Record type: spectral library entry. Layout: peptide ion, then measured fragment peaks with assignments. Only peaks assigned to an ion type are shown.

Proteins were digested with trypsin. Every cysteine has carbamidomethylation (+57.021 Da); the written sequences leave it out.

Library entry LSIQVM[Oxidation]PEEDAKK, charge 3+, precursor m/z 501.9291
147.116 ... 0.17 y1, 173.131 ... 0.66 a2, 201.121 ... 0.12 b2, 275.212 ... 0.21 y2, 296.198 ... 0.28 b3-H2O
346.242 ... 0.12 y3, 428.247 ... 0.19 internal SIQV, 442.264 ... 0.14 b4, 461.274 ... 0.23 y4, 471.170 ... 0.40 internal PEED
523.323 ... 0.17 b5-H2O, 541.335 ... 0.15 b5, 590.313 ... 0.19 y5, 670.300 ... 0.19 internal PEEDAK, 701.348 ... 0.19 y6-H2O
816.398 ... 1.00 y7, 899.440 ... 0.25 y8-CH4SO, 963.435 ... 0.19 y8, 1062.505 ... 0.22 y9
Probability correct: 99%